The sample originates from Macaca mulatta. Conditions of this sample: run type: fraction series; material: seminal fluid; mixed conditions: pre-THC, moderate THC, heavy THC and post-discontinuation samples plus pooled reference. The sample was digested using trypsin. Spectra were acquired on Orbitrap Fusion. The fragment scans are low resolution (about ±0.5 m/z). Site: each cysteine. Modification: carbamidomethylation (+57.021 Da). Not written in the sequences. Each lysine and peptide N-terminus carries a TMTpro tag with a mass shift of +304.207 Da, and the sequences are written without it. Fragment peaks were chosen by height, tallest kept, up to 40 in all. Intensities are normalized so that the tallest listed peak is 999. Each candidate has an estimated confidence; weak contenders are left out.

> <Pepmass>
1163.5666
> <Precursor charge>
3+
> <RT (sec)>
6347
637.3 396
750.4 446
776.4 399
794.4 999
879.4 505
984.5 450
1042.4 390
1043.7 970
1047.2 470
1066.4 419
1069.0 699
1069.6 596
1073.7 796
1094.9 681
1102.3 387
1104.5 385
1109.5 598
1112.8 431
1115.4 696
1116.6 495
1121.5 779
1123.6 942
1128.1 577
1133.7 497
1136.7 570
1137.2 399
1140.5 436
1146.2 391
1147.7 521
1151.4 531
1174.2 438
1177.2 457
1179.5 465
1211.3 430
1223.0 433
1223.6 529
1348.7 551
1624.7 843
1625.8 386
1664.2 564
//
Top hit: ESSWPQGFGQLTQLGMEQ[Deamidated]HYELGEYIR (45%); ESSWPQGFGQLTQ[Deamidated]LGMEQHYELGEYIR (25%); ESSWPQGFGQLTQLGMEQHYELGEYIR at M+1 (10%)
Precursor neutral mass: 3487.678 Da
Ion assignments, taking the likeliest candidate: 637.3 (y5) | 750.4 (y6) | 794.4 (b4) | 879.4 (y7) | 984.5 (y16++) | 1042.4 (y8) | 1133.7 (y19++) | 1179.5 (y9) | 1223.6 (b8)